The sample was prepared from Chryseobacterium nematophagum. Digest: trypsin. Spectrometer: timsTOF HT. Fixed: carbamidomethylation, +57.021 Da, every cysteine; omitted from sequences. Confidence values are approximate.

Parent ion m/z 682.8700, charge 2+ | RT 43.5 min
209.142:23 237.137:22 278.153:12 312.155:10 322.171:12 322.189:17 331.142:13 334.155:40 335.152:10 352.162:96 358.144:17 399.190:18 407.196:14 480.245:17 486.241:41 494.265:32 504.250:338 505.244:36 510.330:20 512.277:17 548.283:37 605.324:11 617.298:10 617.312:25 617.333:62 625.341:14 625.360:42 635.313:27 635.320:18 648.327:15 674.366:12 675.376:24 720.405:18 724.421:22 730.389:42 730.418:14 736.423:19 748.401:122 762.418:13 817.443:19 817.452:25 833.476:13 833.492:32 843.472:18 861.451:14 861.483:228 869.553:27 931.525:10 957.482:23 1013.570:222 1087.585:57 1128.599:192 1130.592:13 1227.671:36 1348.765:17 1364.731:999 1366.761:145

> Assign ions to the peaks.
y2	278.153
y3	407.196
y4	504.250
y5	617.333
y6	730.418
y7	817.452
y9	1013.570
y10	1128.599
y11	1227.671
b2	237.137
b3	352.162
b5	548.283
b6	635.313
b7	748.401
b8	861.483
b10	1087.585
y4-H2O	486.241
y11-H2O²⁺	605.324
b3-H2O	334.155
b6-H2O	617.298
b7-H2O	730.389
b8-H2O	843.472
a2	209.142
a7	720.405
a8	833.492
p	1364.731
int(VDP)	312.155
int(PEM)	358.144
int(DPVS)	399.190
int(PVSLL)	510.330

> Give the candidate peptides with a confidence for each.
HVDPVSLLPEMK
How sure: 0.99

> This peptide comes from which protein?
Aminotransferase class I/II-fold pyridoxal phosphate-dependent enzyme (D1632_11650, A0A3M7L6C9), residues 224 to 235.